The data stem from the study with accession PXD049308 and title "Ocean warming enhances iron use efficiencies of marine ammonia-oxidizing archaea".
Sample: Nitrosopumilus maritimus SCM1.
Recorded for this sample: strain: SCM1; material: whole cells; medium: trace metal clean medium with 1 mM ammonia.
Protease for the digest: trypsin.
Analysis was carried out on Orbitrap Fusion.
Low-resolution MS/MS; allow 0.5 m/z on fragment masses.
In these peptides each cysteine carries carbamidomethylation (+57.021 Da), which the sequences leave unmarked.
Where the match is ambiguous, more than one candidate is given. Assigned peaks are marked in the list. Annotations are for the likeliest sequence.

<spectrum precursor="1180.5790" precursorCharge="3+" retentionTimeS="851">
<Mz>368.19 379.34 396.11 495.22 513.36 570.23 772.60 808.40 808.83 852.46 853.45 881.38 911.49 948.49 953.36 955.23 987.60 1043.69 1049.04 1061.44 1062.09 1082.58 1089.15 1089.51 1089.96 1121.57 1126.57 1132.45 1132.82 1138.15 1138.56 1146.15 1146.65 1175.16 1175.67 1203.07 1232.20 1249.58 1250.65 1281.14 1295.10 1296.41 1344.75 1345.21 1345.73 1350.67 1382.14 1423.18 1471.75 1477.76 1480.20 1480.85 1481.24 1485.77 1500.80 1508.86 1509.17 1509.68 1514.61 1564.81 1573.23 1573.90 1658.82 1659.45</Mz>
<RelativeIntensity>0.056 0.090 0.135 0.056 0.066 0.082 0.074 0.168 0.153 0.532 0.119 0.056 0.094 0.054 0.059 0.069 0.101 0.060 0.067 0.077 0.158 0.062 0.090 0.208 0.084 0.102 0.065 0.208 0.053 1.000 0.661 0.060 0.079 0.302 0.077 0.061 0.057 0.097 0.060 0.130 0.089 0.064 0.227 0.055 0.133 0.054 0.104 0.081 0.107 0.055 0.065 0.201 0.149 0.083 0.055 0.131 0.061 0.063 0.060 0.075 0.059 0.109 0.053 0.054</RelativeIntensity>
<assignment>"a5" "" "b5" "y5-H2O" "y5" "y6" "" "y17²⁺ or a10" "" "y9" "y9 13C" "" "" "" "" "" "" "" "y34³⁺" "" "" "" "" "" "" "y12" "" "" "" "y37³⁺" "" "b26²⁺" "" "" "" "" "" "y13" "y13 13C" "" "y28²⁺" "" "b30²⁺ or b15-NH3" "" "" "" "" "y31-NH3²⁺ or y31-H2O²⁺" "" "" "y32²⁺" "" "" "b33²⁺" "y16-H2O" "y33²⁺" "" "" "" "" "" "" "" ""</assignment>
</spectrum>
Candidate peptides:
1) GAPGLQGPTGDKGPQGPPGPTGPPGDKGPDGPQGPPGDK - probable
Elemental formula: C152H235N45O53
Mass error: +2.1 ppm
Intensity explained: 42%
Backbone bonds with an ion: 10 of 38
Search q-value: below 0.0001
Source protein: Collagen triple helix repeat (Nmar_0682, A9A489)
Measured neutral mass: 3538.715 Da
Order not shown by the fragments: G1-A2, P3-L5, P8-D11, K12-D26, G28-D30, G31-Q33, P35-K39